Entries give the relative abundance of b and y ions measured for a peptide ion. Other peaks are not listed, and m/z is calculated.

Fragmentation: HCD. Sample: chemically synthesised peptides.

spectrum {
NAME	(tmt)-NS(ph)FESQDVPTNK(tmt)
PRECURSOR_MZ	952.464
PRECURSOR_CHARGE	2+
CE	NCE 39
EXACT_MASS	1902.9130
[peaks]
mass_to_charge:344.213 relInt:39 id:b1
mass_to_charge:376.276 relInt:38 id:y1
mass_to_charge:490.319 relInt:21 id:y2
mass_to_charge:511.211 relInt:2 id:b2
mass_to_charge:591.366 relInt:11 id:y3
mass_to_charge:688.419 relInt:100 id:y4
mass_to_charge:787.323 relInt:3 id:b4
mass_to_charge:787.488 relInt:22 id:y5
mass_to_charge:902.514 relInt:5 id:y6
mass_to_charge:1030.573 relInt:2 id:y7
mass_to_charge:1117.440 relInt:3 id:b7
}

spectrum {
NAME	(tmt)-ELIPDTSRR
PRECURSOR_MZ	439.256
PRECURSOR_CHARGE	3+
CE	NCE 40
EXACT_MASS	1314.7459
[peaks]
mass_to_charge:166.114 relInt:2 id:y2++
mass_to_charge:175.119 relInt:39 id:y1
mass_to_charge:209.630 relInt:5 id:y3++
mass_to_charge:260.154 relInt:100 id:y4++
mass_to_charge:317.667 relInt:2 id:y5++
mass_to_charge:331.220 relInt:12 id:y2
mass_to_charge:359.213 relInt:67 id:b1
mass_to_charge:366.193 relInt:24 id:y6++
mass_to_charge:418.252 relInt:2 id:y3
mass_to_charge:422.735 relInt:2 id:y7++
mass_to_charge:472.297 relInt:52 id:b2
mass_to_charge:479.277 relInt:2 id:y8++
mass_to_charge:519.300 relInt:4 id:y4
mass_to_charge:585.381 relInt:13 id:b3
mass_to_charge:634.327 relInt:1 id:y5
mass_to_charge:731.379 relInt:5 id:y6
mass_to_charge:797.461 relInt:4 id:b5
}

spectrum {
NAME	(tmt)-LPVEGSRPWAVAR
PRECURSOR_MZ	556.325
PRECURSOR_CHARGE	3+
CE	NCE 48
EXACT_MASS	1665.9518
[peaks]
mass_to_charge:175.119 relInt:78 id:y1
mass_to_charge:246.156 relInt:11 id:y2
mass_to_charge:343.254 relInt:100 id:b1
mass_to_charge:345.224 relInt:8 id:y3
mass_to_charge:350.200 relInt:4 id:y6++
mass_to_charge:416.262 relInt:22 id:y4
mass_to_charge:440.307 relInt:12 id:b2
mass_to_charge:484.790 relInt:4 id:b7++
mass_to_charge:500.278 relInt:12 id:y9++
mass_to_charge:539.375 relInt:22 id:b3
mass_to_charge:564.799 relInt:3 id:y10++
mass_to_charge:602.341 relInt:16 id:y5
mass_to_charge:614.333 relInt:3 id:y11++
mass_to_charge:661.875 relInt:3 id:b10++
mass_to_charge:662.860 relInt:13 id:y12++
mass_to_charge:668.418 relInt:8 id:b4
mass_to_charge:699.394 relInt:48 id:y6
mass_to_charge:725.440 relInt:5 id:b5
mass_to_charge:812.472 relInt:2 id:b6
mass_to_charge:1128.591 relInt:1 id:y10
}

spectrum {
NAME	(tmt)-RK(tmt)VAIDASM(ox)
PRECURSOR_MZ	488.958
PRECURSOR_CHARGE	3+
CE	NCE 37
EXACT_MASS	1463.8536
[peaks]
mass_to_charge:166.053 relInt:14 id:y1
mass_to_charge:253.085 relInt:5 id:y2
mass_to_charge:372.268 relInt:3 id:b2++
mass_to_charge:421.802 relInt:2 id:b3++
mass_to_charge:457.321 relInt:6 id:b4++
mass_to_charge:513.863 relInt:5 id:b5++
mass_to_charge:571.377 relInt:100 id:b6++
mass_to_charge:606.895 relInt:20 id:b7++
mass_to_charge:650.411 relInt:8 id:b8++
}

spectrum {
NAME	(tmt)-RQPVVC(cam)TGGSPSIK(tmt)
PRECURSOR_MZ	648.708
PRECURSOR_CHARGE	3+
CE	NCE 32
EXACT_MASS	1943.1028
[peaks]
mass_to_charge:257.669 relInt:4 id:b2++
mass_to_charge:337.226 relInt:54 id:y4++
mass_to_charge:355.729 relInt:12 id:b4++
mass_to_charge:376.276 relInt:36 id:y1
mass_to_charge:380.742 relInt:6 id:y5++
mass_to_charge:386.271 relInt:6 id:b1
mass_to_charge:405.263 relInt:14 id:b5++
mass_to_charge:485.279 relInt:24 id:b6++
mass_to_charge:489.360 relInt:20 id:y2
mass_to_charge:514.330 relInt:4 id:b2
mass_to_charge:535.803 relInt:16 id:b7++
mass_to_charge:564.313 relInt:20 id:b8++
mass_to_charge:568.303 relInt:2 id:y9++
mass_to_charge:576.392 relInt:30 id:y3
mass_to_charge:592.824 relInt:36 id:b9++
mass_to_charge:636.340 relInt:86 id:b10++
mass_to_charge:673.445 relInt:100 id:y4
mass_to_charge:710.451 relInt:6 id:b4
mass_to_charge:715.897 relInt:2 id:y12++
mass_to_charge:728.382 relInt:14 id:b12++
mass_to_charge:760.477 relInt:10 id:y5
mass_to_charge:784.924 relInt:6 id:b13++
mass_to_charge:809.519 relInt:10 id:b5
mass_to_charge:817.498 relInt:14 id:y6
mass_to_charge:874.520 relInt:26 id:y7
mass_to_charge:969.550 relInt:4 id:b6
mass_to_charge:975.567 relInt:14 id:y8
mass_to_charge:1070.598 relInt:2 id:b7
mass_to_charge:1127.619 relInt:4 id:b8
mass_to_charge:1135.598 relInt:10 id:y9
mass_to_charge:1184.641 relInt:6 id:b9
mass_to_charge:1234.666 relInt:4 id:y10
mass_to_charge:1271.673 relInt:16 id:b10
}

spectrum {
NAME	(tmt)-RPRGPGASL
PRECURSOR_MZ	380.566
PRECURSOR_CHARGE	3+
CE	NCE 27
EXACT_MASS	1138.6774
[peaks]
mass_to_charge:132.102 relInt:89 id:y1
mass_to_charge:193.639 relInt:12 id:b1++
mass_to_charge:219.134 relInt:64 id:y2
mass_to_charge:320.216 relInt:9 id:b3++
mass_to_charge:348.727 relInt:12 id:b4++
mass_to_charge:386.271 relInt:4 id:b1
mass_to_charge:425.764 relInt:36 id:b6++
mass_to_charge:444.245 relInt:7 id:y5
mass_to_charge:461.283 relInt:100 id:b7++
mass_to_charge:504.799 relInt:93 id:b8++
mass_to_charge:754.421 relInt:7 id:y8
}

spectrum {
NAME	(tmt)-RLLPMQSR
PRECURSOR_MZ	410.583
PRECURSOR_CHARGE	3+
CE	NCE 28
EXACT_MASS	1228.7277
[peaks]
mass_to_charge:175.119 relInt:52 id:y1
mass_to_charge:193.639 relInt:40 id:b1++
mass_to_charge:250.181 relInt:17 id:b2++
mass_to_charge:262.151 relInt:8 id:y2
mass_to_charge:306.723 relInt:18 id:b3++
mass_to_charge:309.655 relInt:34 id:y5++
mass_to_charge:355.250 relInt:14 id:b4++
mass_to_charge:386.271 relInt:7 id:b1
mass_to_charge:390.210 relInt:28 id:y3
mass_to_charge:420.770 relInt:26 id:b5++
mass_to_charge:484.799 relInt:26 id:b6++
mass_to_charge:499.355 relInt:3 id:b2
mass_to_charge:521.250 relInt:35 id:y4
mass_to_charge:528.315 relInt:17 id:b7++
mass_to_charge:612.439 relInt:7 id:b3
mass_to_charge:618.303 relInt:100 id:y5
mass_to_charge:731.387 relInt:12 id:y6
mass_to_charge:840.533 relInt:6 id:b5
mass_to_charge:844.471 relInt:11 id:y7
}

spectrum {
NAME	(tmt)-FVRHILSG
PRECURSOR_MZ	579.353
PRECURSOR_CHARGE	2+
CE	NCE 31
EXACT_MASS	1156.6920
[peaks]
mass_to_charge:377.239 relInt:29 id:b1
mass_to_charge:385.237 relInt:18 id:b4++
mass_to_charge:441.779 relInt:50 id:b5++
mass_to_charge:476.307 relInt:8 id:b2
mass_to_charge:498.321 relInt:100 id:b6++
mass_to_charge:526.298 relInt:19 id:y5
mass_to_charge:541.837 relInt:52 id:b7++
mass_to_charge:632.408 relInt:25 id:b3
mass_to_charge:781.468 relInt:33 id:y7
}

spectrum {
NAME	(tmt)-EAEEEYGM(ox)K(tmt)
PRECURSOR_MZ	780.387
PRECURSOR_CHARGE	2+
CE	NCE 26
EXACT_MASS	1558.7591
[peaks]
mass_to_charge:359.213 relInt:77 id:b1
mass_to_charge:376.276 relInt:45 id:y1
mass_to_charge:430.250 relInt:43 id:b2
mass_to_charge:559.292 relInt:85 id:b3
mass_to_charge:580.333 relInt:47 id:y3
mass_to_charge:688.335 relInt:64 id:b4
mass_to_charge:743.396 relInt:95 id:y4
mass_to_charge:817.378 relInt:100 id:b5
mass_to_charge:872.439 relInt:59 id:y5
mass_to_charge:980.441 relInt:50 id:b6
mass_to_charge:1001.481 relInt:38 id:y6
mass_to_charge:1130.524 relInt:15 id:y7
mass_to_charge:1184.498 relInt:15 id:b8
mass_to_charge:1201.561 relInt:52 id:y8
}

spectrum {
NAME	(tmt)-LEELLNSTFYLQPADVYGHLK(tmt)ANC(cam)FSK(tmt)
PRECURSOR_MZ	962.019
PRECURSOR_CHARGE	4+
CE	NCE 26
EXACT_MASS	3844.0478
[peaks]
mass_to_charge:376.276 relInt:3 id:y1
mass_to_charge:722.391 relInt:31 id:y15+++
mass_to_charge:765.077 relInt:6 id:y16+++
mass_to_charge:802.772 relInt:3 id:y17+++
mass_to_charge:810.458 relInt:6 id:y10++
mass_to_charge:827.508 relInt:6 id:b5
mass_to_charge:857.126 relInt:3 id:y18+++
mass_to_charge:891.990 relInt:8 id:y11++
mass_to_charge:941.524 relInt:8 id:y12++
mass_to_charge:999.038 relInt:6 id:y13++
mass_to_charge:1034.556 relInt:6 id:y14++
mass_to_charge:1083.083 relInt:100 id:y15++
mass_to_charge:1129.630 relInt:6 id:b8
mass_to_charge:1147.112 relInt:17 id:y16++
mass_to_charge:1203.654 relInt:11 id:y17++
mass_to_charge:1276.699 relInt:11 id:b9
mass_to_charge:1285.186 relInt:6 id:y18++
mass_to_charge:1439.762 relInt:6 id:b10
mass_to_charge:1552.846 relInt:3 id:b11
mass_to_charge:1680.905 relInt:6 id:b12
}

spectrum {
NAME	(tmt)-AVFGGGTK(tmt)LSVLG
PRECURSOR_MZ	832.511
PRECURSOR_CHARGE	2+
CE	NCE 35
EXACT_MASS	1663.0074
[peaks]
mass_to_charge:189.123 relInt:2 id:y2
mass_to_charge:301.207 relInt:50 id:b1
mass_to_charge:400.276 relInt:47 id:b2
mass_to_charge:547.344 relInt:22 id:b3
mass_to_charge:588.861 relInt:31 id:b8++
mass_to_charge:604.366 relInt:8 id:b4
mass_to_charge:645.403 relInt:37 id:b9++
mass_to_charge:661.387 relInt:5 id:b5
mass_to_charge:688.919 relInt:100 id:b10++
mass_to_charge:718.409 relInt:4 id:b6
mass_to_charge:738.453 relInt:68 id:b11++
mass_to_charge:794.995 relInt:49 id:b12++
mass_to_charge:819.456 relInt:5 id:b7
mass_to_charge:845.566 relInt:6 id:y6
mass_to_charge:946.613 relInt:3 id:y7
mass_to_charge:1003.635 relInt:4 id:y8
mass_to_charge:1060.656 relInt:9 id:y9
mass_to_charge:1117.678 relInt:23 id:y10
mass_to_charge:1176.714 relInt:3 id:b8
mass_to_charge:1264.746 relInt:30 id:y11
mass_to_charge:1289.798 relInt:3 id:b9
mass_to_charge:1363.815 relInt:15 id:y12
mass_to_charge:1376.830 relInt:1 id:b10
}

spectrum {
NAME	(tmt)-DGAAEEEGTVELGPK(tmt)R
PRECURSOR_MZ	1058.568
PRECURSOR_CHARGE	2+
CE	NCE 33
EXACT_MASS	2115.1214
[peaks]
mass_to_charge:175.119 relInt:46 id:y1
mass_to_charge:345.197 relInt:98 id:b1
mass_to_charge:402.219 relInt:40 id:b2
mass_to_charge:473.256 relInt:83 id:b3
mass_to_charge:544.293 relInt:57 id:b4
mass_to_charge:564.851 relInt:3 id:y8++
mass_to_charge:593.361 relInt:15 id:y9++
mass_to_charge:629.430 relInt:24 id:y3
mass_to_charge:657.883 relInt:9 id:y10++
mass_to_charge:673.335 relInt:73 id:b5
mass_to_charge:686.451 relInt:52 id:y4
mass_to_charge:722.404 relInt:16 id:y11++
mass_to_charge:786.925 relInt:5 id:y12++
mass_to_charge:799.535 relInt:99 id:y5
mass_to_charge:802.378 relInt:60 id:b6
mass_to_charge:822.444 relInt:10 id:y13++
mass_to_charge:857.962 relInt:4 id:y14++
mass_to_charge:886.473 relInt:100 id:y15++
mass_to_charge:928.578 relInt:33 id:y6
mass_to_charge:931.421 relInt:55 id:b7
mass_to_charge:971.512 relInt:31 id:b15++
mass_to_charge:988.442 relInt:22 id:b8
mass_to_charge:1027.646 relInt:21 id:y7
mass_to_charge:1089.490 relInt:30 id:b9
mass_to_charge:1128.694 relInt:14 id:y8
mass_to_charge:1185.715 relInt:83 id:y9
mass_to_charge:1188.558 relInt:23 id:b10
mass_to_charge:1314.758 relInt:45 id:y10
mass_to_charge:1317.601 relInt:56 id:b11
mass_to_charge:1430.685 relInt:22 id:b12
mass_to_charge:1443.800 relInt:51 id:y11
mass_to_charge:1487.706 relInt:12 id:b13
mass_to_charge:1572.843 relInt:27 id:y12
mass_to_charge:1643.880 relInt:30 id:y13
mass_to_charge:1714.917 relInt:9 id:y14
mass_to_charge:1771.939 relInt:60 id:y15
mass_to_charge:1942.017 relInt:18 id:b15
}